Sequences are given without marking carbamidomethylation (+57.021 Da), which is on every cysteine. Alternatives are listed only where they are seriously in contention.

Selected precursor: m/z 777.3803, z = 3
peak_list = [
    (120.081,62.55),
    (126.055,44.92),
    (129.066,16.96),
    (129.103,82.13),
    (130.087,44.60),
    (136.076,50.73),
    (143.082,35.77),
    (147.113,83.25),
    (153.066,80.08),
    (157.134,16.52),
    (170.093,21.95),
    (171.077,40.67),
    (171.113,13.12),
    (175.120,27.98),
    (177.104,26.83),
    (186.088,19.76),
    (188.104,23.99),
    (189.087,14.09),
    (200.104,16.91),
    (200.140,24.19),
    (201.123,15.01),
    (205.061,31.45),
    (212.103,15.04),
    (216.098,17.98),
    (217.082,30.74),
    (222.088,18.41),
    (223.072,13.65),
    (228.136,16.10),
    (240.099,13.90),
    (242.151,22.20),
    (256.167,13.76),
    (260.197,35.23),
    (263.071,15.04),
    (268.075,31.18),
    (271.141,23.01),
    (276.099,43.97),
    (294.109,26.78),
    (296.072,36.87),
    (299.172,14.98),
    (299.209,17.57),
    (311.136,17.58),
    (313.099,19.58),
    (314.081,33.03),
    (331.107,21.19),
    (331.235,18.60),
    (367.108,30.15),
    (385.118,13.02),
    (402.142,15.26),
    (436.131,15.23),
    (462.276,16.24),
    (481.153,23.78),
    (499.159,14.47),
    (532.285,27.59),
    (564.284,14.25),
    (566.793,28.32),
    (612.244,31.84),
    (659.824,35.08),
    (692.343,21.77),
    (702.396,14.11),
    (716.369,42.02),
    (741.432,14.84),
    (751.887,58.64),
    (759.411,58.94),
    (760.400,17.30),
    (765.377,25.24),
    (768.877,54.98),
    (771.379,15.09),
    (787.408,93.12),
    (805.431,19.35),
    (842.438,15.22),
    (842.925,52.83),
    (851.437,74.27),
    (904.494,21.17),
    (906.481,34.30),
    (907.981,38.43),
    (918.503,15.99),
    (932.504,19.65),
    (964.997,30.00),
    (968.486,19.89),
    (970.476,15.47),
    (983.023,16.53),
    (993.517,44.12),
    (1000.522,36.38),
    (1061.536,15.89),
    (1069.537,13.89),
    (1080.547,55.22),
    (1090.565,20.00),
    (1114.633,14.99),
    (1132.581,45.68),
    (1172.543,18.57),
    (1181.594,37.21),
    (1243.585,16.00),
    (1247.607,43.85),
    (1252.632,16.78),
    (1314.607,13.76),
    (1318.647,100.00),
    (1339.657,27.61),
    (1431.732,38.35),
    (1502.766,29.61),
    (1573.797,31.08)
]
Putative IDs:
1. [Acetyl]-QCANLQAAIADAEQRGEMALK [outside chance]
Marked peaks: 129.103 -> y1-18 | 130.087 -> y1-17 | 143.082 -> a1 | 147.113 -> y1 | 171.077 -> b1 | 186.088 -> AN internal | 200.104 -> QA internal | 200.140 -> NL-28 internal | 228.136 -> NL internal | 242.151 -> LQ internal | 256.167 -> AAI internal | 260.197 -> y2 | 271.141 -> QAA internal | 299.172 -> ANL internal | 313.099 -> b2-18 | 314.081 -> b2-17 | 331.107 -> b2 | 331.235 -> y3 | 385.118 -> b3-17 | 402.142 -> b3 | 462.276 -> y4 | 499.159 -> b4-17 | 566.793 -> y10(2+) | 612.244 -> b5-17 | 659.824 -> y12(2+) | 716.369 -> y13(2+) | 751.887 -> y14(2+) | 771.379 -> precursor-18(3+) | 787.408 -> y15(2+) | 842.438 -> y16-18(2+) | 842.925 -> y16-17(2+) | 851.437 -> y16(2+) | 907.981 -> y17(2+) | 932.504 -> y8 | 964.997 -> y18(2+) | 1000.522 -> y19(2+) | 1061.536 -> y9 | 1132.581 -> y10 | 1247.607 -> y11 | 1318.647 -> y12 | 1431.732 -> y13 | 1502.766 -> y14 | 1573.797 -> y15

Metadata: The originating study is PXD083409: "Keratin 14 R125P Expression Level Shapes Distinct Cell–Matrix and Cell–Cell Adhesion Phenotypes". In terms of species, the sample is from Homo sapiens. Sample details: material: integrin adhesion complexes from keratinocytes; time: 72 h culture; extract: DTBP-crosslinked integrin adhesion complex isolation, in-gel trypsin digestion. Protein digestion was performed with trypsin. Mass spectrometer: Q Exactive HF.